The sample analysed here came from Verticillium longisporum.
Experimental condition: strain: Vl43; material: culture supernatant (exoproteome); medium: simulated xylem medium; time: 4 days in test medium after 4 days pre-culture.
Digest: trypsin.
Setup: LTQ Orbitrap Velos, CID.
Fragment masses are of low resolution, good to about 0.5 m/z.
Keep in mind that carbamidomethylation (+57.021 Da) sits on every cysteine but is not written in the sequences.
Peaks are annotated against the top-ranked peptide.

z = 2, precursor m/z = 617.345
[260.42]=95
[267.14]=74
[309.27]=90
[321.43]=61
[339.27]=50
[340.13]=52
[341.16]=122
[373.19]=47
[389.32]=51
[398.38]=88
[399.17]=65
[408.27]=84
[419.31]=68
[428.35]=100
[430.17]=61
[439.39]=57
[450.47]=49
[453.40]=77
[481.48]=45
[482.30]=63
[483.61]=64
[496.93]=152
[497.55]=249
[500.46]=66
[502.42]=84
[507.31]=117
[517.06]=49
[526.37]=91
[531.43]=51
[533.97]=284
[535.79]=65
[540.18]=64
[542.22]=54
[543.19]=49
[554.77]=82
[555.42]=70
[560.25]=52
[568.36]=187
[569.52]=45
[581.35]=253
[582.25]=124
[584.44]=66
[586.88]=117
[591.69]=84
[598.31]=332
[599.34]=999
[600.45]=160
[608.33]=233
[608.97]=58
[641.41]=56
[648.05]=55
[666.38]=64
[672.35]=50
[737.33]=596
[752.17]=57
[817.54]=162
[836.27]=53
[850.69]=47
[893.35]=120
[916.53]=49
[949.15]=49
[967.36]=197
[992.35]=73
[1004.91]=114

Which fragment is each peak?
267.14 [y2] | 341.16 [b4] | 398.38 [b5] | 568.36 [b7] | 569.52 [b7 iso1] | 608.33 [prec-H2O++] | 666.38 [y6] | 737.33 [y7] | 893.35 [y9] | 967.36 [b11] | 992.35 [y10]

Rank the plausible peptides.
AAVVGVAGQTLTF
Confidence: 0.99